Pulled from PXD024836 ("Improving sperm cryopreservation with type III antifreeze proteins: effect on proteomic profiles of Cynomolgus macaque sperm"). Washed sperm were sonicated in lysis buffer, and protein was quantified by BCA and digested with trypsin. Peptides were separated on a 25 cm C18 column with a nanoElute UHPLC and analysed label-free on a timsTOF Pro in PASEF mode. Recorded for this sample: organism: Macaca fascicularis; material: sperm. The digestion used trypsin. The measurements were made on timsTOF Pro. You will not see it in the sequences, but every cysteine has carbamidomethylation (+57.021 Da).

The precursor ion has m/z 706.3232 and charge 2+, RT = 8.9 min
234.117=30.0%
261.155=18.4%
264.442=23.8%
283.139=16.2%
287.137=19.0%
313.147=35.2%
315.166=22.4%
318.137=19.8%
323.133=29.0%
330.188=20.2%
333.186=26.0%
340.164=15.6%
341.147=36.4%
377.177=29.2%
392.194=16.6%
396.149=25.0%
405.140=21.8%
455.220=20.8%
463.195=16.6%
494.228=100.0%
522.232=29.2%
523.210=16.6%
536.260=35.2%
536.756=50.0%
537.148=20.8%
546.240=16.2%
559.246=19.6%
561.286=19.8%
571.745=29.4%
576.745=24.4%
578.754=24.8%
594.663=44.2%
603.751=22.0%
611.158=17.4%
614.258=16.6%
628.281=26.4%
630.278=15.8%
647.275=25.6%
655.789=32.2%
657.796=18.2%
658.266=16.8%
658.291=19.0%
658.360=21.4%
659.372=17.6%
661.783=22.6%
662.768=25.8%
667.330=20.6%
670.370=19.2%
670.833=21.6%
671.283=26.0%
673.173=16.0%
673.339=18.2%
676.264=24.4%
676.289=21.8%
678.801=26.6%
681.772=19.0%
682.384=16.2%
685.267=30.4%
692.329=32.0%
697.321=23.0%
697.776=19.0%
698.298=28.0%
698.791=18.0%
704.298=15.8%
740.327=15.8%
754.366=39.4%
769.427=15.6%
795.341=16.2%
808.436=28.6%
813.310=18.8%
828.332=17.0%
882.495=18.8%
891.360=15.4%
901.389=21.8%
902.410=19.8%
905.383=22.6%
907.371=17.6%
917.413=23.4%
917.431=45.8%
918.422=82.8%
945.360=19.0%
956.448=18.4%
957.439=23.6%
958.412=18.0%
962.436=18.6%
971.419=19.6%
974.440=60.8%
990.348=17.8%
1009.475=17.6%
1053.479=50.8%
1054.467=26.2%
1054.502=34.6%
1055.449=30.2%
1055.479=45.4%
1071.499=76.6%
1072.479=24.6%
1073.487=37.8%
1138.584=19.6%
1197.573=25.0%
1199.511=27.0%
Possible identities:
#1 TGQ[Ammonia-loss]APGYSYTAANK: less likely
Identified fragments: 1071.499 y10+, 974.440 y9+, 1053.479 y10-H2O+, 917.431 y8+, 754.366 y7+, 341.147 b4+, 313.147 a4+, 536.260 y10++, 655.789 y13++, 323.133 b4-H2O+, 1054.467 y10-NH3+, 647.275 y13-NH3++, 957.439 y9-NH3+, 697.321 precursor-H2O++, 315.166 y3-NH3+, 667.330 y6+, 658.291 b7+, 261.155 y2+, 956.448 y9-H2O+, 891.360 b9-NH3+